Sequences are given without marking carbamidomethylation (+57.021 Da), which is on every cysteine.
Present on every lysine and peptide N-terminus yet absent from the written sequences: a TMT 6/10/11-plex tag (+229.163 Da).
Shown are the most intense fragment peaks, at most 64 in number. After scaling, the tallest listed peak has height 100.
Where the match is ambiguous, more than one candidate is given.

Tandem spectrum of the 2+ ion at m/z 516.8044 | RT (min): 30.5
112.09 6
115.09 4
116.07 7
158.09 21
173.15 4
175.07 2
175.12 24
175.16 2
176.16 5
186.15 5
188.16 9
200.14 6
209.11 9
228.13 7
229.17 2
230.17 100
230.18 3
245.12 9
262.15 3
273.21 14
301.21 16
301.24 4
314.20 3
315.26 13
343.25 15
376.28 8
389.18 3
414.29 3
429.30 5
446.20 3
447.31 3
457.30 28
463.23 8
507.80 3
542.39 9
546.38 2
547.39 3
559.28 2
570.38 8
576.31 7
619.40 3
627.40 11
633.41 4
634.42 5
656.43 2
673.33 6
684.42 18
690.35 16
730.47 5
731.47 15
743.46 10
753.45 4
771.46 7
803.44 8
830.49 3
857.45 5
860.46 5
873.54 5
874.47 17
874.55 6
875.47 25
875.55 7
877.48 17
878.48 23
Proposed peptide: LNLGGSSR
Confidence: 0.99
Elemental formula: C40[13C]4H78N13[15N]O14
Error: +1.5 ppm
Bond coverage: 7 of 7
Protein's organism: Homo sapiens
Observed mass: 1031.594 Da
Marked peaks: 112.09 is imm(R-NH3) | 158.09 is y1-NH3 | 175.12 is y1 | 228.13 is int(LGG) | 230.17 is cleaved tag | 245.12 is y2-NH3 | 262.15 is y2 | 315.26 is a1 | 343.25 is b1 | 389.18 is y4-NH3 | 429.30 is a2 | 446.20 is y5-NH3 | 457.30 is b2 | 463.23 is y5 | 507.80 is precursor-H2O++ | 542.39 is a3 | 559.28 is y6-NH3 | 570.38 is b3 | 576.31 is y6 | 627.40 is b4 | 656.43 is a5 | 673.33 is y7-NH3 | 684.42 is b5 | 690.35 is y7 | 743.46 is a6 | 753.45 is b6-H2O | 771.46 is b6

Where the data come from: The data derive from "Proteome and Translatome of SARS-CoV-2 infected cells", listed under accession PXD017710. The biological source of the sample is Homo sapiens. Proteolysis: trypsin. Which instrument and fragmentation? Q Exactive HF and HCD.